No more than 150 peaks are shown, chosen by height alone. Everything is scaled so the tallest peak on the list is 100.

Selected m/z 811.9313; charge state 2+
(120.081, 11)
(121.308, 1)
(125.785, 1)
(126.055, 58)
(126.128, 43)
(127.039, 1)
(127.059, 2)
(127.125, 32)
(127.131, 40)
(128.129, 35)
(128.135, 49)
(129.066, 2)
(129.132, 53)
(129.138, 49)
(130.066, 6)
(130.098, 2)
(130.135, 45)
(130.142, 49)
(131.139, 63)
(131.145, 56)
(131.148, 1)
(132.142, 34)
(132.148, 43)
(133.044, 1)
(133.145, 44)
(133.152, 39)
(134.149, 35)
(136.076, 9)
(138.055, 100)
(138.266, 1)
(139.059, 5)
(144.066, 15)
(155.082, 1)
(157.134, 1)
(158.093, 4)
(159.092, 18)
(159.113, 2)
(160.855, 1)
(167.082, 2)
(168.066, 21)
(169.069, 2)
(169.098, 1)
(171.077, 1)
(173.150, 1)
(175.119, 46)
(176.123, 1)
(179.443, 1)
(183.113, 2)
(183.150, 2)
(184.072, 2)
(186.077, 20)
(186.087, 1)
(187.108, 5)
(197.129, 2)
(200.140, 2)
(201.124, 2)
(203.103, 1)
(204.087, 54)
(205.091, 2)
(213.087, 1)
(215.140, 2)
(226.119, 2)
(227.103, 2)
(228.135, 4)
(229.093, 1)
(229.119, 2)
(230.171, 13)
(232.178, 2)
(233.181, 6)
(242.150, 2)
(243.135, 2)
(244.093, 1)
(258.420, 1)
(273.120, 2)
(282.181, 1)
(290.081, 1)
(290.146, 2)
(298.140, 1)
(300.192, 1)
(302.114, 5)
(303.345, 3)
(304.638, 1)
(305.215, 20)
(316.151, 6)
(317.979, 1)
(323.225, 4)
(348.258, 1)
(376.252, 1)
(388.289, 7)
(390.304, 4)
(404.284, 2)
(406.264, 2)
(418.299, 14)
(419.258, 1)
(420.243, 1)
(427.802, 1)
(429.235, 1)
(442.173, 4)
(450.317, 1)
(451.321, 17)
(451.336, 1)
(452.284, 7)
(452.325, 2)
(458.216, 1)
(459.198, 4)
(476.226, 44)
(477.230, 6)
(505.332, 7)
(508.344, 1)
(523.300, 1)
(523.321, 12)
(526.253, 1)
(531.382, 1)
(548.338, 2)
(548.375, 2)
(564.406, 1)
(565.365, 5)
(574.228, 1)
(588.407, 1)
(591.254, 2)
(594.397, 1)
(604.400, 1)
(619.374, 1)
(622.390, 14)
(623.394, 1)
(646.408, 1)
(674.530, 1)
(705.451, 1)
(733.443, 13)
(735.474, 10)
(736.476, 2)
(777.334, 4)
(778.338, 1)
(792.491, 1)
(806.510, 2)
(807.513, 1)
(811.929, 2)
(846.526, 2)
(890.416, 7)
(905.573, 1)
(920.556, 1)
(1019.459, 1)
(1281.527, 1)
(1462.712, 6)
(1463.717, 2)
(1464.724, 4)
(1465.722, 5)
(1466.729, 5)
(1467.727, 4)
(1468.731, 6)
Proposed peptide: [TMTpro]-LSVEIWDWDR
Chance of being right: 99%
Formula: C69[13C]7H112N16[15N]2O21; Calculated monoisotopic mass: 1621.8425 Da; Cleavages seen: 9 of 9; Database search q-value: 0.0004; Protein: Protein kinase C alpha type (Prkca, P05696); Organism: Rattus norvegicus; Precursor neutral mass: 1621.848 Da; Stretches of unproven order: none
Peaks accounted for:
mz,ion
126.13,reporter ion
127.13,reporter ion
127.13,reporter ion
128.13,reporter ion
128.14,reporter ion
129.13,reporter ion
129.14,reporter ion
130.14,reporter ion
130.14,reporter ion
131.14,reporter ion
131.15,reporter ion
131.15,reporter ion
132.14,reporter ion
132.15,reporter ion
133.15,reporter ion
133.15,reporter ion
134.15,reporter ion
158.09,y1-NH3
159.09,imm. W
175.12,y1
176.12,y1 M+1
273.12,y2-NH3
290.15,y2
298.14,int(SVE-H2O)
305.22,cleaved tag
316.15,int(SVE)
390.30,a1
418.30,b1
429.24,int(SVEI)
458.22,y3-H2O
459.20,y3-NH3
476.23,y3
477.23,y3 M+1
505.33,b2
574.23,y4-NH3
591.25,y4
604.40,b3
705.45,a4
733.44,b4
777.33,y5
778.34,y5 M+1
811.93,precursor(2+)
846.53,b5
890.42,y6
1019.46,y7

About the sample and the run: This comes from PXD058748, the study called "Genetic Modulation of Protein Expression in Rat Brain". The sample originates from Rattus norvegicus. Peptides were produced with trypsin as the protease. Note that the data were acquired on Orbitrap Fusion with HCD fragmentation.